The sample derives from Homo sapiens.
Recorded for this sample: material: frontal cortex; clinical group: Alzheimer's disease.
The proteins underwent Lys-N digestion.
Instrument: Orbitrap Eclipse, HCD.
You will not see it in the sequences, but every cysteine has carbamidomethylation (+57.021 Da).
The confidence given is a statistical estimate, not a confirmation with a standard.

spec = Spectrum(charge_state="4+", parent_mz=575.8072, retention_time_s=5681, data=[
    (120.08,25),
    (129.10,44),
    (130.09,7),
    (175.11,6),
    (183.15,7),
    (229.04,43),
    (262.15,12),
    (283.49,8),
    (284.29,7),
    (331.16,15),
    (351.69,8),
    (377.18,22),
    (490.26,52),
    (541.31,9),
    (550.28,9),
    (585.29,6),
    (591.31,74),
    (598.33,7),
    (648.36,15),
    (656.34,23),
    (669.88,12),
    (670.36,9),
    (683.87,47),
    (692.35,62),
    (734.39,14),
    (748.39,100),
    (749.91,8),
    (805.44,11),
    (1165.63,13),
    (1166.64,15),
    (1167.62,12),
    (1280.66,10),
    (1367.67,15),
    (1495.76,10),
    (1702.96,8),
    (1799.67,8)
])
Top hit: KSDPIQEIRDLAEITTLDRS [near certain]
Precursor error: -1.0 ppm
Matched intensity: 57%
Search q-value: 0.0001
Residues whose order the peaks leave open: K1-D3, P4-I5, Q6-L11, R19-S20
Peak identities:
m/z 262.15: y2+
m/z 377.18: y3+
m/z 490.26: y4+
m/z 591.31: y5+
m/z 692.35: y6+
m/z 805.44: y7+
m/z 331.16: b3+
m/z 541.31: b5+
m/z 648.36: b11++
m/z 683.87: b12++
m/z 1495.76: b13+
m/z 748.39: b13++